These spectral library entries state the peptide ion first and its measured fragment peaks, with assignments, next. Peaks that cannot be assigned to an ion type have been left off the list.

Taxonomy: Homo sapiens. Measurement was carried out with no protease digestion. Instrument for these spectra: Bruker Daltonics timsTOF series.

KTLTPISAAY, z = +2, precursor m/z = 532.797
253.112 6 y2+
280.159 4 internal PIS-H2O
298.178 5 internal PIS
362.221 10 b7-H2O++
369.208 6 internal PISA
416.279 3 a4+
426.267 16 b4-H2O+
440.248 12 internal PISAA
444.278 12 b4+
541.322 21 b5+
621.318 14 y6+
626.416 8 a6+
636.394 11 b6-H2O+
654.409 36 b6+
713.445 5 a7+
723.435 58 b7-H2O+
741.444 36 b7+
784.486 13 a8+
794.473 35 b8-H2O+
812.481 100 b8+
855.523 9 a9+
865.511 24 b9-H2O+
883.521 52 b9+
Assignment confidence: 0.99